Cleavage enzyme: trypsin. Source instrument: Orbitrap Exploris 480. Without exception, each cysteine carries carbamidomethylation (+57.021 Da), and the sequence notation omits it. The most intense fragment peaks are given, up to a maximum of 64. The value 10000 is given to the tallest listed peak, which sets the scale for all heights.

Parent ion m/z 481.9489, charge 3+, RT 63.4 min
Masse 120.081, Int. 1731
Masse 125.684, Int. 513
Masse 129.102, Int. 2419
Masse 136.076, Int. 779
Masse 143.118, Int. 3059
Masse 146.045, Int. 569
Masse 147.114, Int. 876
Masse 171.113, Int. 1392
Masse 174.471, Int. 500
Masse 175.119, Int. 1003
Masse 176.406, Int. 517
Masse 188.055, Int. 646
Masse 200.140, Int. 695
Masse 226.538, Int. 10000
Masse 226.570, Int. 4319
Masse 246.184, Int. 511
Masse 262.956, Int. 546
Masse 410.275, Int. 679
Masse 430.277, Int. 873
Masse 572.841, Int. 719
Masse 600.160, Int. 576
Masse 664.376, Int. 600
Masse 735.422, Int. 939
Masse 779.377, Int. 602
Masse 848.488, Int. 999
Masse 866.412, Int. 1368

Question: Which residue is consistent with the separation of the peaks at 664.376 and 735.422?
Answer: Here the gap is 71.046, a match for alanine (A) with its residue mass of 71.037.

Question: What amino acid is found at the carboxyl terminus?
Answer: R (arginine).

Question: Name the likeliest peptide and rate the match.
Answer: GIEPAKLASFAALR
Match confidence: near certain
Not ruled out: none

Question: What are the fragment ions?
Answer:
175.119,y1
430.277,y4
664.376,y6
735.422,y7
848.488,y8
572.841,y11(2+)
171.113,b2
143.118,a2
410.275,int. PAKL
120.081,F immonium

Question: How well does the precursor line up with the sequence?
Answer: Theoretical m/z 481.9488; mass error +0.2 ppm.